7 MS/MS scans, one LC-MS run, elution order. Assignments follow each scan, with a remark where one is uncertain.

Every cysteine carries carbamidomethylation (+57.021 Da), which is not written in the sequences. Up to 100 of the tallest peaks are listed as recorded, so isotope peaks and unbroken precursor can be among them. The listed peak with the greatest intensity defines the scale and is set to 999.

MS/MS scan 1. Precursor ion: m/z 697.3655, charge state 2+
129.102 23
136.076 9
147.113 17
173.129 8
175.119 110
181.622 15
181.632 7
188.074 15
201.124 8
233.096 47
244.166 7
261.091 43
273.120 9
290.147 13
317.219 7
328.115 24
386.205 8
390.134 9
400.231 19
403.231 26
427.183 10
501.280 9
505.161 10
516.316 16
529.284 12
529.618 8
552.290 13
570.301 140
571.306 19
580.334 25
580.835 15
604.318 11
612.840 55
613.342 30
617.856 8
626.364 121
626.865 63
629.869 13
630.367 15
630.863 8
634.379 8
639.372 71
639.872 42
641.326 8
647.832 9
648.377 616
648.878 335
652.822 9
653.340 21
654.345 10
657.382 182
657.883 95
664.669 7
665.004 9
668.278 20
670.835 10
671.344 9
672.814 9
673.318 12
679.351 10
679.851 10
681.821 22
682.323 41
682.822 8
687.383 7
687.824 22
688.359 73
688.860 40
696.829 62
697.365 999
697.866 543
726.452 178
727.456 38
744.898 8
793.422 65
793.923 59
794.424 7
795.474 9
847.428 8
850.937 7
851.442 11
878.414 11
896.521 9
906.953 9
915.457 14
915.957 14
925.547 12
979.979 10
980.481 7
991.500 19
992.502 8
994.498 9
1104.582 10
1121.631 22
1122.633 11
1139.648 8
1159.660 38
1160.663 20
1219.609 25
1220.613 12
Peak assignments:
y1	175.119
y2-NH3	273.120
y2	290.147
y3-NH3	386.205
b4	400.231
y3	403.231
b5	501.280
y4	516.316
b6-H3PO4	570.301
b6-H3PO4 isotope	571.306
y10^2	604.318
y11^2	647.832
p-H3PO4^2	648.377
p-H3PO4^2 isotope	648.878
b6	668.278
p-H2O^2	688.359
p-H2O^2 isotope	688.860
p^2	697.365
p^2 isotope	697.866
y6	726.452
y6 isotope	727.456
y7-H3PO4	795.474
b8	878.414
y8-H3PO4	896.521
b9	991.500
b9 isotope	992.502
y8	994.498
b10	1104.582
b11-H3PO4	1121.631
b11-H3PO4 isotope	1122.633
b11	1219.609
b11 isotope	1220.613
Candidate: VSGRTS(ph)PLLLDR
Posterior probability: 0.99
Could also be: none close

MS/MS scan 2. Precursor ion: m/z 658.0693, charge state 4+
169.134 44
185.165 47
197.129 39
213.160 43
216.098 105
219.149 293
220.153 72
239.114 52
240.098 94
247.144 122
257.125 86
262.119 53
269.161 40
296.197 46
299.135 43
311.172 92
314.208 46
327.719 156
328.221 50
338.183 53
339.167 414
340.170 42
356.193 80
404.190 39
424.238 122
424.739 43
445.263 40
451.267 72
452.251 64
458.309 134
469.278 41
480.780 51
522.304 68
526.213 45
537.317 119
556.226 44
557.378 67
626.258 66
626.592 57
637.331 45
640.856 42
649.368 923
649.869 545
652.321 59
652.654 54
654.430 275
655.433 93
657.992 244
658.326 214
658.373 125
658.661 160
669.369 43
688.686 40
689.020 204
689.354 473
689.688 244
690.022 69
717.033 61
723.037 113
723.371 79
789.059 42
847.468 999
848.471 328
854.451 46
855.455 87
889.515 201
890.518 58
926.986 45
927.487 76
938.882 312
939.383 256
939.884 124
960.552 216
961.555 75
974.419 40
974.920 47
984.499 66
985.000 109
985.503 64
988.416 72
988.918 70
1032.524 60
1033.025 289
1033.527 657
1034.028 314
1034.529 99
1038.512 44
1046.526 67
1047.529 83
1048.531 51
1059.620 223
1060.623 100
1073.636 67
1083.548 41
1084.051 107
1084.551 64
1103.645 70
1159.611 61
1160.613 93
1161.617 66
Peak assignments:
y6^2	327.719
y6^2 isotope	328.221
y4	458.309
y5	557.378
y6	654.430
y6 isotope	655.433
b17^2	938.882
b17^2 isotope	939.383
b17^2 2nd isotope	939.884
b18^2	988.416
b18^2 isotope	988.918
Candidate: TFSHELSDFGLESTTGEVPVVAIR + a calcium ion in place of two protons (+37.947 Da) (site open)
Posterior probability: 0.40
Could also be: none close

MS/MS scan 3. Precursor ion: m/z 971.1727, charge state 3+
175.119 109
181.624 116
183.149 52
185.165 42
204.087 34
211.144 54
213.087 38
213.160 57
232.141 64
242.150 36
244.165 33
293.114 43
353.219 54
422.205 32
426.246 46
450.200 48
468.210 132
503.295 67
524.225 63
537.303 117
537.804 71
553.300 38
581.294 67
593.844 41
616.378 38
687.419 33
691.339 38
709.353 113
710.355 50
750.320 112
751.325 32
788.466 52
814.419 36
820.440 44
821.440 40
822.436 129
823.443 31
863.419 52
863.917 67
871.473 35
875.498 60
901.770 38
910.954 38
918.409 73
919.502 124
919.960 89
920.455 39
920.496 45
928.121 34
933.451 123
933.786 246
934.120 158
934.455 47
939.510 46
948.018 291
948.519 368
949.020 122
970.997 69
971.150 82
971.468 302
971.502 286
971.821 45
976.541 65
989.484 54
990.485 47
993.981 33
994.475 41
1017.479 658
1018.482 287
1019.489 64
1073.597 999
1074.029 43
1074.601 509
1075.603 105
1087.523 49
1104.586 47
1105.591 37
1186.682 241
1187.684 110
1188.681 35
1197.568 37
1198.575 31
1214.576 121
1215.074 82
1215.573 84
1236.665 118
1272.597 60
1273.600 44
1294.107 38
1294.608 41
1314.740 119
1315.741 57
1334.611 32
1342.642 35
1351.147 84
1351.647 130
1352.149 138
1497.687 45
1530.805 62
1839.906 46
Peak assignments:
y1	175.119
internal-LP-CO	183.149
internal-LP	211.144
internal-PD	213.087
y2	232.141
internal-LQ	242.150
b4-H3PO4	426.246
internal-PTGPD	468.210
y5	503.295
b4	524.225
y11^2	537.303
y11^2 isotope	537.804
internal-PTGPDL	581.294
y12^2	593.844
y6	616.378
y7	687.419
b6	750.320
b6 isotope	751.325
y8	788.466
b16-H3PO4^2	814.419
b16^2	863.419
b16^2 isotope	863.917
y9	875.498
b17-H2O^2	910.954
b8	918.409
b9-H3PO4	919.502
b17^2	919.960
b17^2 isotope	920.455
y19-NH3^2	939.510
y19^2	948.018
y19^2 isotope	948.519
y19^2 2nd isotope	949.020
y10	976.541
a9	989.484
a9 isotope	990.485
b9	1017.479
b9 isotope	1018.482
b9 2nd isotope	1019.489
y11	1073.597
y11 isotope	1074.601
y11 2nd isotope	1075.603
y12	1186.682
y12 isotope	1187.684
y12 2nd isotope	1188.681
b11-H2O	1197.568
b11-H2O isotope	1198.575
y25-NH3^2	1236.665
b12	1272.597
b12 isotope	1273.600
y13	1314.740
y13 isotope	1315.741
Candidate: S(ph)VRTPEPAVPTGPDLQLPTSTALGTLGR
Posterior probability: 0.60
Could also be: SVRT(ph)PEPAVPTGPDLQLPTSTALGTLGR (prob. 0.35)
The peaks do not settle the modification site.

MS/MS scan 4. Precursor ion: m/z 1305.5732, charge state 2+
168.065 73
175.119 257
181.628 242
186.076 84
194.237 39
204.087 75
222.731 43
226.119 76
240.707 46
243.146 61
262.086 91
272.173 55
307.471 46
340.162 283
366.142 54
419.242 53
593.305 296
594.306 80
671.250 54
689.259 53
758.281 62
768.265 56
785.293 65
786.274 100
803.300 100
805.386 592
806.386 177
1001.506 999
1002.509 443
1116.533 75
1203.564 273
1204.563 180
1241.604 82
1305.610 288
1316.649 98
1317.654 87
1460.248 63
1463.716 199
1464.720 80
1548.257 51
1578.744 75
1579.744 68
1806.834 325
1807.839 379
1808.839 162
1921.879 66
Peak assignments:
y1	175.119
internal-PQ	226.119
b2	262.086
y2	272.173
internal-PQN	340.162
y3	419.242
y5	593.305
y5 isotope	594.306
b6-H2O	671.250
b6	689.259
b7-H2O	785.293
b7-NH3	786.274
b7	803.300
y7	805.386
y7 isotope	806.386
y9	1001.506
y9 isotope	1002.509
y10	1116.533
y11	1203.564
y11 isotope	1204.563
y12	1316.649
y12 isotope	1317.654
y13	1463.716
y13 isotope	1464.720
y14	1578.744
y14 isotope	1579.744
y16	1806.834
y16 isotope	1807.839
y16 2nd isotope	1808.839
Candidate: TCDSPQNPMDFISDPVPDSSFPR picked at isotope +1
Posterior probability: 0.99
Could also be: none close

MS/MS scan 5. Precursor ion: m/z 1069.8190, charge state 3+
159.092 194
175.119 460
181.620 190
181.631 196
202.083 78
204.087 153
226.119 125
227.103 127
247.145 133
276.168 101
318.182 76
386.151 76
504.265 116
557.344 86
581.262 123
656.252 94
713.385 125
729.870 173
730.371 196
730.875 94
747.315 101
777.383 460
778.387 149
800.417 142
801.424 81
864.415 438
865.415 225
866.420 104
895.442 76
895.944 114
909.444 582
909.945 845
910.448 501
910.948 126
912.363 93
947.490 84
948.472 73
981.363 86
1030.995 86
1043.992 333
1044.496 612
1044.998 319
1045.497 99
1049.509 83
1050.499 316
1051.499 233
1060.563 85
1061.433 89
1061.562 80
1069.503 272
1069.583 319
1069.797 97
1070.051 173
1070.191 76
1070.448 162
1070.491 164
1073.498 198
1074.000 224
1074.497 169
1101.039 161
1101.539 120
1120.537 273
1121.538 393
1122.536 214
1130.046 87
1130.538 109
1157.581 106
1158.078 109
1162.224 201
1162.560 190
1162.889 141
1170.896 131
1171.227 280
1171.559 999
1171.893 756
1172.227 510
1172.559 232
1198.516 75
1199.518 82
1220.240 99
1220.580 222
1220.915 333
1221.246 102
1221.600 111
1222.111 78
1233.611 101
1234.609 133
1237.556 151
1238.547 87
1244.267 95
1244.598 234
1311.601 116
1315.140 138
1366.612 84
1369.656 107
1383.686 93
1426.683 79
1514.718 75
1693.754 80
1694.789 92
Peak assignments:
immonium W	159.092
b2	247.145
b3	318.182
b4	504.265
y5	581.262
y7-CH4SO	713.385
y7	777.383
y7 isotope	778.387
y8-CH4SO	800.417
y8-CH4SO isotope	801.424
y8	864.415
y8 isotope	865.415
y8 2nd isotope	866.420
y9	1050.499
y9 isotope	1051.499
y10	1121.538
y10 isotope	1122.536
y11-CH4SO	1172.559
b11-H2O	1237.556
Candidate: VFAWGMGTNYQLGTGQEEDAWSPVEM(ox)TGK picked at isotope +2
Posterior probability: 0.90
Could also be: none close

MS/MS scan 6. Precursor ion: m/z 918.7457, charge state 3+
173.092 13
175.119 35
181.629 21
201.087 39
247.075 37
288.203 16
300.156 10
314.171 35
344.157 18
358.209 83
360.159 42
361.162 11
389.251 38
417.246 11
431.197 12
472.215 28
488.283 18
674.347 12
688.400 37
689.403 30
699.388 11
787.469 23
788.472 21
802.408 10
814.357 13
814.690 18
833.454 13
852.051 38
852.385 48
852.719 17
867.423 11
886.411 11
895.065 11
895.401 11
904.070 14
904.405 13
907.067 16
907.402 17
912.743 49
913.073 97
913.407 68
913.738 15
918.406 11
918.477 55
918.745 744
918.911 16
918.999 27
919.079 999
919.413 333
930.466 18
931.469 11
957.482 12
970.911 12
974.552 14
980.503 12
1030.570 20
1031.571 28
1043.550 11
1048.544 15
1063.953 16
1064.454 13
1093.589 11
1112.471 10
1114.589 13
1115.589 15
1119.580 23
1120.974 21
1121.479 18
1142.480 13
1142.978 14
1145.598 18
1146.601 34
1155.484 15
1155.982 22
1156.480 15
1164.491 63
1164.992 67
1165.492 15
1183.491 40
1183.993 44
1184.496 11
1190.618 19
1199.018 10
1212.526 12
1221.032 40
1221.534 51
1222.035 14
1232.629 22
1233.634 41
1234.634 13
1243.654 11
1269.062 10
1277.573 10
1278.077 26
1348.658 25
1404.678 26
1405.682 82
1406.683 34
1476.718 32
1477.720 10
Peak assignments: none
Candidate: not identified

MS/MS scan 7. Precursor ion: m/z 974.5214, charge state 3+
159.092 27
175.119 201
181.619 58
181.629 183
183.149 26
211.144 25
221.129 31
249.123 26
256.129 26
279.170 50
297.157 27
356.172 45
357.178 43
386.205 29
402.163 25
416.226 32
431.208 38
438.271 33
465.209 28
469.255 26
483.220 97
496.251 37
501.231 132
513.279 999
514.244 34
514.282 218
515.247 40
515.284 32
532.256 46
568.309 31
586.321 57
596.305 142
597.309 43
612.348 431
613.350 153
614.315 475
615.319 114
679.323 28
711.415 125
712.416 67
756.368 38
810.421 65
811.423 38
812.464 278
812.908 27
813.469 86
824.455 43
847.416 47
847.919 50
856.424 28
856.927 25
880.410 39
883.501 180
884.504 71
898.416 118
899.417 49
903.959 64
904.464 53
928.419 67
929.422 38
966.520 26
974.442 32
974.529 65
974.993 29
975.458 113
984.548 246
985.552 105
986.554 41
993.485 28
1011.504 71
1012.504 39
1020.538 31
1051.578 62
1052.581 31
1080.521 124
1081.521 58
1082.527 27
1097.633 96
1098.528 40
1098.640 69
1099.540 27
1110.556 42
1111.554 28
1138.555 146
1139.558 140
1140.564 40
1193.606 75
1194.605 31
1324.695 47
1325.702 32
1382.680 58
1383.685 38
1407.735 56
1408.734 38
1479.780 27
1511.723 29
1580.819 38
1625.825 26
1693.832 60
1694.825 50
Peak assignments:
y1	175.119
internal-IP-CO	183.149
internal-IP	211.144
b4-H2O	297.157
b5	386.205
y4	416.226
internal-IPIN	438.271
b6-H2O	483.220
y5-NH3	496.251
b6	501.231
y5	513.279
y5 isotope	514.282
y5 2nd isotope	515.284
a7	586.321
b7-H2O	596.305
b7-H2O isotope	597.309
y6	612.348
y6 isotope	613.350
b7	614.315
b7 isotope	615.319
y7	711.415
y7 isotope	712.416
y8	812.464
y8 isotope	813.469
b9	824.455
y9	883.501
y9 isotope	884.504
y10	984.548
y10 isotope	985.552
y10 2nd isotope	986.554
b11	1051.578
b11 isotope	1052.581
y11	1097.633
y11 isotope	1098.640
b15	1511.723
b17-H2O	1693.832
b17-H2O isotope	1694.825
Candidate: VGSAADIPINISET(fo)DLSLLTATVVPPSGR
Posterior probability: 0.65
Could also be: VGSAADIPINIS(fo)ETDLSLLTATVVPPSGR (prob. 0.20)
The peaks do not settle the modification site.

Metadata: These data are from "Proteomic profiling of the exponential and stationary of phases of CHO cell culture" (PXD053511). Derived from Cricetulus griseus. Recorded for this sample: strain: CHO-K1GS (non-antibody producing); material: cell pellet; medium: CD FortiCHO with 4 mM L-glutamine; treatment: cycloheximide before harvest; dose: 100 µg/ml for 5 min; time: 96 h (exponential phase). The proteins were cleaved with trypsin. Which instrument and fragmentation? Orbitrap Eclipse and HCD.